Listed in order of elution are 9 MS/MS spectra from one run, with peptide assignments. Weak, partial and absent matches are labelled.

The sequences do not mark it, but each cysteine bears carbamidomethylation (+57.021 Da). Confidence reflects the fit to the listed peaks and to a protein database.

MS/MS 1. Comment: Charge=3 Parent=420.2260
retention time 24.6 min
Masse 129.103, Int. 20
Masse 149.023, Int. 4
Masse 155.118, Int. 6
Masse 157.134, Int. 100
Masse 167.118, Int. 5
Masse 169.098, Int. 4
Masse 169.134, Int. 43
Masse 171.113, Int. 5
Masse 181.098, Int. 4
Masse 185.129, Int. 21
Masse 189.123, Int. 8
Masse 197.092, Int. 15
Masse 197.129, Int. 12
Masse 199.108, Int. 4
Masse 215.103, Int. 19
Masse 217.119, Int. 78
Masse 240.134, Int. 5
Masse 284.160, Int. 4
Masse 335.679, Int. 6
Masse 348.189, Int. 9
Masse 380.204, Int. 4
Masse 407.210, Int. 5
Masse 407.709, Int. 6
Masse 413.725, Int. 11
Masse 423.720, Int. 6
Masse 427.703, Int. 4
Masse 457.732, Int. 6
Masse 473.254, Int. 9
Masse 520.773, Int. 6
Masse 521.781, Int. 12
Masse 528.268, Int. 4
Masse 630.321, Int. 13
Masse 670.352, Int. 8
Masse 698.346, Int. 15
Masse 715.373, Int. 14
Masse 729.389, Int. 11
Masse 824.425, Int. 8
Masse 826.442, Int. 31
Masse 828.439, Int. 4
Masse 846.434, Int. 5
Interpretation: AIEARHASLM(+31.99)K
Confidence in the match: very low, 35%
Alternative assignments: other (moderate, 65%)
Observed mass: 1257.656 Da
Peaks accounted for:
129.103	y1-18
157.134	a2
167.118	b2-18
185.129	b2
473.254	y8^2

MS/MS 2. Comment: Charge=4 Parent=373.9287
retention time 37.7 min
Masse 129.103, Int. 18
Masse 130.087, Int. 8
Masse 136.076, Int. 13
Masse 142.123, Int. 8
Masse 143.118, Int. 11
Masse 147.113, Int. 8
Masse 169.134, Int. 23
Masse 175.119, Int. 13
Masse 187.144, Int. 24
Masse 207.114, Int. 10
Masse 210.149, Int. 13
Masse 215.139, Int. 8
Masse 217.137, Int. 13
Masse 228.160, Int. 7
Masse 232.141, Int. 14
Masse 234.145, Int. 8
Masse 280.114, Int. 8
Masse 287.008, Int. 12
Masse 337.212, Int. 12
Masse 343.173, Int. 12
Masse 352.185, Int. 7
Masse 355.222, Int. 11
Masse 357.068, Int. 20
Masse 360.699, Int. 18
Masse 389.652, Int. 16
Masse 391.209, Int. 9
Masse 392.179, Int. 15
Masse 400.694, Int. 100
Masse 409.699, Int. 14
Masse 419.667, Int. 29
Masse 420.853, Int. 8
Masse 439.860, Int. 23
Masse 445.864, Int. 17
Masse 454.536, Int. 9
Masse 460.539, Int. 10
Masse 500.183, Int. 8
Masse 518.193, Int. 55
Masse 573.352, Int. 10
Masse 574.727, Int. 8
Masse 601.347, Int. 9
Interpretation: ITLYEDRGFQGR, carrying a calcium ion in place of two protons (+37.947 Da) at an undetermined site
Confidence in the match: low, 40%
Alternative assignments: other (low, 60%)
Observed mass: 1491.686 Da
Peaks accounted for:
136.076	immonium Y
175.119	y1
187.144	a2
215.139	b2
232.141	y2
343.173	y3-17
352.185	y6-17^2
360.699	y6^2
409.699	y7-17^2
460.539	y11^3
574.727	y9-17^2

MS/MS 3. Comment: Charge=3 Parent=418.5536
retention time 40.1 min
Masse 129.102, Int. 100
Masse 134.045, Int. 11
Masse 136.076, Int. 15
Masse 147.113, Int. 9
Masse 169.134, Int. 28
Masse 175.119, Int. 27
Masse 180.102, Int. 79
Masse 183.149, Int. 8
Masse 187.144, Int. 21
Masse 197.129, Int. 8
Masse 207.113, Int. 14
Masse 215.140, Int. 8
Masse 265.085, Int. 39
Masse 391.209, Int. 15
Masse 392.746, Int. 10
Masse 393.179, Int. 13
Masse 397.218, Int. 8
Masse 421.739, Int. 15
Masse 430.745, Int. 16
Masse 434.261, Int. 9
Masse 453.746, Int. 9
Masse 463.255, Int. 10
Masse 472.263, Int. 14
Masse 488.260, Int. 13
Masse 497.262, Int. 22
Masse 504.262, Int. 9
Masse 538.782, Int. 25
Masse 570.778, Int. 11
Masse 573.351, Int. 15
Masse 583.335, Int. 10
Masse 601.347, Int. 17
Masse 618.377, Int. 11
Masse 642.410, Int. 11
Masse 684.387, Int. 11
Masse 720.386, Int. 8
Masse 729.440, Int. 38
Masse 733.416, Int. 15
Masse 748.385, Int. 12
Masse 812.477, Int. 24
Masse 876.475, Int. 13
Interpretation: LM(+15.99)SFRPIKMD
Confidence in the match: very high, 98%
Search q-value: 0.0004; Observed mass: 1252.639 Da; Cleavage: one end was not made by the enzyme; Residues the ladder does not order: F4-P6
Peaks accounted for:
134.045	y1
197.129	b2-64
265.085	y2
393.179	y3
397.218	prec-64^3
453.746	y7^2
497.262	y8^2
538.782	y9-64^2
570.778	y9^2
684.387	b6-64
720.386	a6
748.385	b6

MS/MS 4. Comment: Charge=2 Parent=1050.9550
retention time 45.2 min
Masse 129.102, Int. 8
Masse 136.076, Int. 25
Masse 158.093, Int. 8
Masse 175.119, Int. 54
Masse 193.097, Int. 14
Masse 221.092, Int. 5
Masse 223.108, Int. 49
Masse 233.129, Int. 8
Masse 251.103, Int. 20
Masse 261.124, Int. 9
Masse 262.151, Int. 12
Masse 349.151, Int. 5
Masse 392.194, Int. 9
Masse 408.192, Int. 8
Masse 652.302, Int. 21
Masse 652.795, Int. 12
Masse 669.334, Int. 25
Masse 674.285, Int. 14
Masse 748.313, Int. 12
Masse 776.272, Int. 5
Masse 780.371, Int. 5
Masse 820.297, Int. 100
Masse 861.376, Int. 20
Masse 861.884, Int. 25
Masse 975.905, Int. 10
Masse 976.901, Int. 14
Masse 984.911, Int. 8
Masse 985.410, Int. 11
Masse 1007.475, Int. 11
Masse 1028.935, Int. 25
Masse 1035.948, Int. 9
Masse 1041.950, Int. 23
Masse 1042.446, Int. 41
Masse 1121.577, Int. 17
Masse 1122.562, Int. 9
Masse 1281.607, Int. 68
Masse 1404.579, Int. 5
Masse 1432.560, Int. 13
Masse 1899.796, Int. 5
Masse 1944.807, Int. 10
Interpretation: SYETTTDCPNLQPYFSR + a sodium ion in place of a proton (+21.982 Da) (site open)
Confidence in the match: low, 40%
Alternative assignments: other (low, 60%)
Observed mass: 2099.895 Da
Peaks accounted for:
136.076	immonium Y
158.093	y1-17
175.119	y1
223.108	a2
233.129	internal PY-28
251.103	b2
261.124	internal PY
262.151	y2
392.194	y3-17
408.192	internal PYF
669.334	y5
780.371	y6-17
820.297	b7
861.376	y14^2
861.884	y14^2 iso1
1041.950	prec-18^2
1042.446	prec-17^2
1121.577	y9
1281.607	y10
1404.579	a12
1432.560	b12

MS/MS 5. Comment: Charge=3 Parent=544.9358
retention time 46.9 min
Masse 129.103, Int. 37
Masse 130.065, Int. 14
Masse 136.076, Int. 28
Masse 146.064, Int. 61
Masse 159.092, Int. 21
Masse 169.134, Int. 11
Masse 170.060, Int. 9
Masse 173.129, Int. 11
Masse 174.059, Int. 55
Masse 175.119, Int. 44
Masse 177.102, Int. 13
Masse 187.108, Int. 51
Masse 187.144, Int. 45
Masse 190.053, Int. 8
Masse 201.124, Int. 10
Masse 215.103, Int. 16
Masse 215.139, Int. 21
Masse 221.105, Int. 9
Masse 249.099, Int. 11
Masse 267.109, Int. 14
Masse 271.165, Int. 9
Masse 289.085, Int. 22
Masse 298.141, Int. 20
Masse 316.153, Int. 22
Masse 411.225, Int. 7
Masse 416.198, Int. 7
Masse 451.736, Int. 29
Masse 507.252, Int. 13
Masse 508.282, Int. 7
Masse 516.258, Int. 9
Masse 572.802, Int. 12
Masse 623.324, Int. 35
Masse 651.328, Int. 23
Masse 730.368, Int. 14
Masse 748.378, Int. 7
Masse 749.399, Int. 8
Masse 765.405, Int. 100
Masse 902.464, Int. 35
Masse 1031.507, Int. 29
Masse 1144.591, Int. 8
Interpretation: unknown
Observed mass: 1631.786 Da

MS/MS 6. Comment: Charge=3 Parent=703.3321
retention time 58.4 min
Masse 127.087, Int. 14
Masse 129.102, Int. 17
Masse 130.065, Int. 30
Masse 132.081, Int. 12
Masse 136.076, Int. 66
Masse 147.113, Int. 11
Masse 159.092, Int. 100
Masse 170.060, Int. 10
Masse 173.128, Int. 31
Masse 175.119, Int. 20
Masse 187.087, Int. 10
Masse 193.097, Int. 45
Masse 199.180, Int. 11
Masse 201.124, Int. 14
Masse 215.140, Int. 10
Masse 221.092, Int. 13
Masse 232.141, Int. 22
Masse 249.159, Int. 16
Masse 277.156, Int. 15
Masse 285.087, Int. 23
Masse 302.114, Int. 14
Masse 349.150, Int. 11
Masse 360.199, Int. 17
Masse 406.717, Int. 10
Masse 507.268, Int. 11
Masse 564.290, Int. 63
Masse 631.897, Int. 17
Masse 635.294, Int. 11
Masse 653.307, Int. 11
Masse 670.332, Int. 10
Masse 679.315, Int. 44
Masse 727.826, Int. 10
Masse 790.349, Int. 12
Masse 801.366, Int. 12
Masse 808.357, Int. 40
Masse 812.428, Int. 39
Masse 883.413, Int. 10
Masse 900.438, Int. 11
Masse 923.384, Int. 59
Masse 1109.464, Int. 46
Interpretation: SAGPWK(+43.01)MVVWDEDGFQGR
Confidence in the match: high, 85%
Alternative assignments: (+43.01)-SAGPWKMVVWDEDGFQGR (very low, 5%)
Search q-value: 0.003; Observed mass: 2106.974 Da; Residues the ladder does not order: S1-K6
Peaks accounted for (best match):
159.092	immonium W
175.119	y1
232.141	y2
302.114	internal WD
360.199	y3
507.268	y4
564.290	y5
653.307	b6-17
670.332	b6
679.315	y6
790.349	y7-18
801.366	b7
808.357	y7
883.413	b8-17
900.438	b8
923.384	y8
1109.464	y9

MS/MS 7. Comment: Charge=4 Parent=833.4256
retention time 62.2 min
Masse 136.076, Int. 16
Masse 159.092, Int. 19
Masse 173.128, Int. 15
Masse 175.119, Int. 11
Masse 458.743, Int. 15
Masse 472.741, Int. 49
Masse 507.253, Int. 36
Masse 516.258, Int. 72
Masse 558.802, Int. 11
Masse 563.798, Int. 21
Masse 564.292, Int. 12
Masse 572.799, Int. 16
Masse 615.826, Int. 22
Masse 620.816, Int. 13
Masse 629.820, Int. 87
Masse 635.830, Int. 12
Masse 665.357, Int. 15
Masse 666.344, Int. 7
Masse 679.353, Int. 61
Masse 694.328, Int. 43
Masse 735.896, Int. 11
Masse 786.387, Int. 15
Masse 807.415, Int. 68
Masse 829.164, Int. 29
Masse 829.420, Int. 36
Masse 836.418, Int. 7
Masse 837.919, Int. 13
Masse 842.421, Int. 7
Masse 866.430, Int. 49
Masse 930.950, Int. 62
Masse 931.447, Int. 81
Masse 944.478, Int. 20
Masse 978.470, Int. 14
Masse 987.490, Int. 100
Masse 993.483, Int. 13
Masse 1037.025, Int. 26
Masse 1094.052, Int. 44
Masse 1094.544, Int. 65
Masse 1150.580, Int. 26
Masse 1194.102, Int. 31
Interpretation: FRFNEIHSLNVLEGSW(+31.99)VLYELSNYRGR
Confidence in the match: high, 85%
Alternative assignments: other (very low, 15%)
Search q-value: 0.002; Observed mass: 3329.673 Da; Residues the ladder does not order: F1-E5, S15-V17, L18-S22, N23-G26
Peaks accounted for:
136.076	immonium Y
159.092	immonium W
175.119	y1
472.741	b7^2
507.253	b8-18^2
516.258	b8^2
563.798	b9-18^2
564.292	b9-17^2
572.799	b9^2
620.816	b10-18^2
629.820	b10^2
635.830	y10^2
665.357	y5
679.353	b11^2
694.328	b5
735.896	b12^2
807.415	b6
829.164	prec-17^4
829.420	prec-17^4 iso1
837.919	y13^2
866.430	y14^2
930.950	y15^2
931.447	y15^2 iso1
944.478	b7
987.490	y16^2
1037.025	y17^2
1094.052	y18^2
1094.544	y18^2 iso1
1150.580	y19^2
1194.102	y20^2

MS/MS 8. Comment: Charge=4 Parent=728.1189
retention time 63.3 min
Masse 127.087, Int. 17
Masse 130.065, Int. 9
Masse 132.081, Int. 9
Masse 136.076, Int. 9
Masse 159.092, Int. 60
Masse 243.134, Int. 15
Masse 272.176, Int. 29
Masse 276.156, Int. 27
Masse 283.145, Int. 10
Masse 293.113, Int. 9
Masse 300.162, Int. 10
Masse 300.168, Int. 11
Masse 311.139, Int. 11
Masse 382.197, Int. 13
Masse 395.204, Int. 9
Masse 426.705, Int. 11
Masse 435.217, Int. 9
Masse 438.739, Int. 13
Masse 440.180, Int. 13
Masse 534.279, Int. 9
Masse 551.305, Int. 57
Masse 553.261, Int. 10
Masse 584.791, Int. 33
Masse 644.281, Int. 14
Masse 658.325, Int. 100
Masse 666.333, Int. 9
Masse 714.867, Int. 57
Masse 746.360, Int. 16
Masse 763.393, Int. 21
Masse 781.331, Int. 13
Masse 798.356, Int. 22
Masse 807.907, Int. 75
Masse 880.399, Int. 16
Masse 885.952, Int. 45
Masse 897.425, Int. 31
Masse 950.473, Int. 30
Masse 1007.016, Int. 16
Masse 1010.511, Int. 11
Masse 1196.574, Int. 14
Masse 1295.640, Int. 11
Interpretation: no reliable match
Observed mass: 2908.446 Da

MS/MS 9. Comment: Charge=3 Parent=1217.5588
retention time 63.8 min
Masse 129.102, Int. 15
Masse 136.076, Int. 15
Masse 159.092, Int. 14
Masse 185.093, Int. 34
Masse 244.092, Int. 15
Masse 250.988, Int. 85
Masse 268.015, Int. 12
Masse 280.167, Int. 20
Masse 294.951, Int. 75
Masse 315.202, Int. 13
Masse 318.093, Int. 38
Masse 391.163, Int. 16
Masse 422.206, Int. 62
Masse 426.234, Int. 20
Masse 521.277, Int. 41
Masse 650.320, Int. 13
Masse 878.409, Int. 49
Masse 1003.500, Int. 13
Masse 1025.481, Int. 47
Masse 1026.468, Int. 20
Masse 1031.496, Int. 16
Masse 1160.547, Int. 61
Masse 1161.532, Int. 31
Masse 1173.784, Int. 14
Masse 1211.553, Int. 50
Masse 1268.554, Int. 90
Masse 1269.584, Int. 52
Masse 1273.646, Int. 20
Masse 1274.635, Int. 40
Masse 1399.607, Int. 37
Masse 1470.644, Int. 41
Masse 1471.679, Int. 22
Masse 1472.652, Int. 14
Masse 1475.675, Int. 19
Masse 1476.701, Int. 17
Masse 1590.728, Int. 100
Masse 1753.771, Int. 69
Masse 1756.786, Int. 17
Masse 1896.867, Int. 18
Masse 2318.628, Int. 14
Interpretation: ENFIGRQWEISDDYPSLQAMGWFNNEVGSMK selected as M+2
Confidence in the match: moderate, 70%
Alternative assignments: ENFIGRQWEISDDYPSLQ(+0.98)AMGWFNNEVGSMK selected as M+1 (very low, 30%)
Observed mass: 3649.655 Da (M+2 peak)
Peaks accounted for (best match):
129.102	y1-18
136.076	immonium Y
159.092	immonium W
185.093	internal PS
244.092	b2
318.093	internal SDD
391.163	b3
422.206	y4
426.234	internal PSLQ
521.277	y5
650.320	y6
878.409	y8
1025.481	y9
1031.496	b8
1160.547	b9
1211.553	y10
1268.554	y11
1273.646	b10
1399.607	y12
1470.644	y13
1475.675	b12
1590.728	b13
1753.771	b14

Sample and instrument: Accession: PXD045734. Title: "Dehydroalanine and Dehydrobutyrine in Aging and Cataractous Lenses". The sample analysed here came from Homo sapiens. Sample conditions: material: lens fiber cells; extract: urea-soluble fraction; lens region: inner nucleus. enzyme=trypsin. Instrument = Q Exactive; fragmentation = HCD.